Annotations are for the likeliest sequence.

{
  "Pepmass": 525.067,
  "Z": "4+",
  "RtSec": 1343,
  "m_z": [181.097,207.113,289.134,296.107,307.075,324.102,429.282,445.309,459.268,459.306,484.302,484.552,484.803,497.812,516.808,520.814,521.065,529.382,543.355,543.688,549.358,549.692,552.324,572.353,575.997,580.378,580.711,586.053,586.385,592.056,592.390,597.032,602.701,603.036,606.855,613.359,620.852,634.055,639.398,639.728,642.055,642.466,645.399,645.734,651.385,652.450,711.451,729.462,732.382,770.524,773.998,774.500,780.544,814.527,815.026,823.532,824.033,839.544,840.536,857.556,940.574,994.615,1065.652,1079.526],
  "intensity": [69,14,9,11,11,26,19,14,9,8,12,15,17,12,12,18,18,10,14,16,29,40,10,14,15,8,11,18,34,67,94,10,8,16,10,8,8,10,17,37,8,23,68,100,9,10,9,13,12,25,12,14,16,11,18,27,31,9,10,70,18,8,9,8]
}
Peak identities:
m/z 529.38: y4
m/z 642.47: y5 +I
m/z 770.52: y6 +Q
m/z 857.56: y7 +S
m/z 429.28: y7^2
m/z 994.62: y8 +H
m/z 497.81: y8^2
m/z 1065.65: y9 +A
m/z 774.00: y13^2
m/z 823.53: y14^2 +V
m/z 549.36: y14^3
m/z 592.06: y15^3 +K
m/z 645.40: y16^3 +C(+57.02)
m/z 484.30: y16^4
m/z 324.10: b2 +YC(+57.02)
m/z 516.81: b8^2
m/z 552.32: b9^2 +A
m/z 620.85: b10^2 +H
m/z 613.36: b15^3
m/z 839.54: y7-H2O
m/z 840.54: y7-NH3
m/z 814.53: y14-H2O^2
m/z 815.03: y14-NH3^2
m/z 296.11: a2
m/z 520.81: p-NH3^4
m/z 289.13: internal C(+57.02)K
m/z 484.55: y16^4 iso1
m/z 484.80: y16^4 iso2
m/z 521.07: p-NH3^4 iso1
m/z 549.69: y14^3 iso1
m/z 592.39: y15^3 iso1
m/z 645.73: y16^3 iso1
m/z 774.50: y13^2 iso1
m/z 824.03: y14^2 iso1
Peptide matches: {"YC(+57.02)KVIRVIAHSQIRLIK": "99%"}
PTMs: carbamidomethylation on C2 | Theoretical neutral mass: 2096.2405 Da | Observed mass: 2096.239 Da

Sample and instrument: Material from Drosophila melanogaster was analysed. Sample details: material: ovary; genotype: transgenic Zucchini-TurboID; treatment: bait: Zucchini-TurboID; extract: streptavidin-enriched biotinylated peptides. Proteins were proteolysed with trypsin. Mass spectrometer Orbitrap Eclipse, fragmentation HCD.